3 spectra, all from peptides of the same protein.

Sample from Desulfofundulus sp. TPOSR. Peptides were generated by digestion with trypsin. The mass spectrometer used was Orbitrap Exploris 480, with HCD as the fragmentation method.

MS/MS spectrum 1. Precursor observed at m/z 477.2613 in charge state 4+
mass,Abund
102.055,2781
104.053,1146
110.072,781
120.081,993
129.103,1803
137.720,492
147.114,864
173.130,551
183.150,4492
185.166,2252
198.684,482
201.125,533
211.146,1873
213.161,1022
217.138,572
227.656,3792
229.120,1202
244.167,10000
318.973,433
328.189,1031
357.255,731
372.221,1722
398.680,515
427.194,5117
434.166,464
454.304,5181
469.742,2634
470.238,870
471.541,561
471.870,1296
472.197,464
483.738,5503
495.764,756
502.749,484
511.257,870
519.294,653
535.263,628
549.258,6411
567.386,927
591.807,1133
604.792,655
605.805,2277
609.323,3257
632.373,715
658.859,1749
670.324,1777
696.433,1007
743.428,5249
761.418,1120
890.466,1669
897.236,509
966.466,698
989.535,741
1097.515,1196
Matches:
* NKDDSVHGIMIELPLPK - 0.99
Peak annotations: 102.055 -> immonium E; 104.053 -> immonium M; 110.072 -> immonium H; 129.103 -> y1-H2O; 147.114 -> y1; 183.150 -> internal LP-CO; 211.146 -> internal LP; 227.656 -> y4 2+; 244.167 -> y2; 357.255 -> y3; 398.680 -> b7 2+; 427.194 -> b8 2+; 454.304 -> y4; 483.738 -> b9 2+; 549.258 -> b10 2+; 567.386 -> y5; 605.805 -> b11 2+; 670.324 -> b12 2+; 696.433 -> y6; 966.466 -> b9; 1097.515 -> b10

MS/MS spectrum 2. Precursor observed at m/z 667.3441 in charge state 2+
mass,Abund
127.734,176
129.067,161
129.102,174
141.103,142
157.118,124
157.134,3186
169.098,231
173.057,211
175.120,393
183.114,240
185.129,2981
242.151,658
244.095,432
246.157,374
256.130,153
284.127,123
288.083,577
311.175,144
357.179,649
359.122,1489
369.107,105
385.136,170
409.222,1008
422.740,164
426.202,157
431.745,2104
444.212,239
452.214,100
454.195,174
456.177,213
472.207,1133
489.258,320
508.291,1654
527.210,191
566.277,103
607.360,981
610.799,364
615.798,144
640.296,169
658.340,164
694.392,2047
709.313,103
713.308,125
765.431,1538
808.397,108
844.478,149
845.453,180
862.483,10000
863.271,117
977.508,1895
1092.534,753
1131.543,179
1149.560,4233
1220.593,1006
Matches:
* LAGDDPASVVYAR - 0.99
Peak annotations: 129.067 -> internal AG; 141.103 -> internal PA-CO; 157.134 -> a2; 169.098 -> internal PA; 173.057 -> internal GD; 175.120 -> y1; 185.129 -> b2; 242.151 -> b3; 244.095 -> internal AGD; 246.157 -> y2; 256.130 -> internal PAS; 284.127 -> internal DPA; 288.083 -> internal GDD; 357.179 -> b4; 359.122 -> internal AGDD; 385.136 -> internal GDDP; 409.222 -> y3; 422.740 -> y8-H2O 2+; 431.745 -> y8 2+; 444.212 -> a5; 454.195 -> b5-H2O; 472.207 -> b5; 489.258 -> y9 2+; 508.291 -> y4; 566.277 -> y11-H2O 2+; 607.360 -> y5; 610.799 -> y12 2+; 640.296 -> b7; 658.340 -> precursor-H2O 2+; 694.392 -> y6; 709.313 -> b8-H2O; 765.431 -> y7; 844.478 -> y8-H2O; 845.453 -> y8-NH3; 862.483 -> y8; 977.508 -> y9; 1092.534 -> y10; 1131.543 -> y11-H2O; 1149.560 -> y11; 1220.593 -> y12

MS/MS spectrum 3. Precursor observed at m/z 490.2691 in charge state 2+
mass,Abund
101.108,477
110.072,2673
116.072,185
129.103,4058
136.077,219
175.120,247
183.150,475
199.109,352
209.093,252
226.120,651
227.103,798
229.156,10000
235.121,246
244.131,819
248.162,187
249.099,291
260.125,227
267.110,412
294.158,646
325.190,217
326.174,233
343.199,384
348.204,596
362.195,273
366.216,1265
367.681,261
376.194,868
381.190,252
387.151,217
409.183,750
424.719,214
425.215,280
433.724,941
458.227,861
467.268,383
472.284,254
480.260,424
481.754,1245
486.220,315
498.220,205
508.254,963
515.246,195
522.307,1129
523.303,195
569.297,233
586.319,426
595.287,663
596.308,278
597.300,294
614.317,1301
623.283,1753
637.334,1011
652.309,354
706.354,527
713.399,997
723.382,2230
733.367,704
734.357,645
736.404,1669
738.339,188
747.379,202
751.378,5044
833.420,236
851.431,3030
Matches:
* KDVDGVHPI - 0.99
Peak annotations: 101.108 -> a1; 110.072 -> immonium H; 226.120 -> b2-H2O; 227.103 -> b2-NH3; 229.156 -> y2; 235.121 -> internal HP; 244.131 -> b2; 294.158 -> internal GVH; 325.190 -> b3-H2O; 326.174 -> b3-NH3; 343.199 -> b3; 348.204 -> y3-H2O; 366.216 -> y3; 367.681 -> b7-NH3 2+; 376.194 -> b7 2+; 387.151 -> internal DVDG; 409.183 -> internal DGVH; 424.719 -> b8 2+; 458.227 -> b4; 481.754 -> precursor-NH3 2+; 498.220 -> b5-NH3; 515.246 -> b5; 522.307 -> y5; 586.319 -> a6; 596.308 -> b6-H2O; 614.317 -> b6; 637.334 -> y6; 723.382 -> a7; 733.367 -> b7-H2O; 734.357 -> b7-NH3; 736.404 -> y7; 751.378 -> b7; 833.420 -> y8-H2O; 851.431 -> y8

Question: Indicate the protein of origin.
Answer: Bifunctional protein FolD (folD, A0A1M6I5N1, Desulfofundulus thermosubterraneus).

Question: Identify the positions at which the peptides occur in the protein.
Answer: LAGDDPASVVYAR (39-51), NKDDSVHGIMIELPLPK (86-102), KDVDGVHPI (117-125).

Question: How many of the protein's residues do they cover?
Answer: 39 out of 283 residues (14%).